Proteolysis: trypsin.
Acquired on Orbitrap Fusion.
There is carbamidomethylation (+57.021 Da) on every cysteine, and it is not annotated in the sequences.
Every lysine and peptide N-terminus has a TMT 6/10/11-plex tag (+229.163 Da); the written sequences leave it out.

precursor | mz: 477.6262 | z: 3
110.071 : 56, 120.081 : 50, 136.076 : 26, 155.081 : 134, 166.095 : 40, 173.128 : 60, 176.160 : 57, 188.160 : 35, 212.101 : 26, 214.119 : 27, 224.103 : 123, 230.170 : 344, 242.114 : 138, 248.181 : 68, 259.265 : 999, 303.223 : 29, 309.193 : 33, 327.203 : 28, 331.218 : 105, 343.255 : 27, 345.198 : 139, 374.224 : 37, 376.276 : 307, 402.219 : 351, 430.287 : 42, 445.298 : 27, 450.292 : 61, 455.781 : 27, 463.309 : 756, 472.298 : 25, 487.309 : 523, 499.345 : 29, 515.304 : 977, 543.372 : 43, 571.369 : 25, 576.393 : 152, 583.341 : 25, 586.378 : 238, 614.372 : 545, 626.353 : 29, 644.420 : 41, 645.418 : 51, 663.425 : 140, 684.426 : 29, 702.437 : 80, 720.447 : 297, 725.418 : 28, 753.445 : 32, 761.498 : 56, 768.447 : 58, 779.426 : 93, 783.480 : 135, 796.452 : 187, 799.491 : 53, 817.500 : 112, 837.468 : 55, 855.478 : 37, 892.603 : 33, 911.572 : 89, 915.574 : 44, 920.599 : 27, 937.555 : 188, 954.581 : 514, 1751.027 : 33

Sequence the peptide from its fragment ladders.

A neutral mass of 1429.857 Da follows from the precursor at m/z 477.6262 with charge 3+.

Series: y; read from: C-terminus; start: water plus a proton (19.018):
y1 376.276: +357.258 = K(+229.16)
y2 463.309: +87.033 = S
y3 576.393: +113.084 = L/I
y4 663.425: +87.032 = S
y5 720.447: +57.022 = G
y6 817.500: +97.053 = P
Final y -> MH+: 613.36 = a gap, left open

With a proton (1.007) as the starting point, the b ladder from the N-terminus reads:
b1 345.198: +344.191 = D with the terminal +229.16
b2 402.219: +57.021 = G
b3 515.304: +113.085 = L/I
b4 614.372: +99.068 = V
b6 768.447: +154.075 = maybe G + P; order not shown
b7 855.478: +87.031 = S
What remains between the final b ion and the whole peptide (MH+, less water)? 557.38 = a gap, left open

matched_peptide = DGLVPGSLSK; calculated_mass = 1429.855 Da. The masses do not tell L from I, so that choice is not read from the ladders.

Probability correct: 99%
Interpreted peaks: 515.304 b3; 463.309 y2; 614.372 b4; 487.309 a3; 402.219 b2; 230.170 cleaved tag; 376.276 y1; 720.447 y5; 586.378 a4; 576.393 y3; 663.425 y4; 345.198 b1; 242.114 int(PGS); 155.081 int(PG); 224.103 int(PGS-H2O); 817.500 y6; 702.437 y5-H2O; 768.447 b6; 837.468 b7-H2O; 799.491 y6-H2O; 645.418 y4-H2O; 374.224 a2; 855.478 b7; 445.298 y2-H2O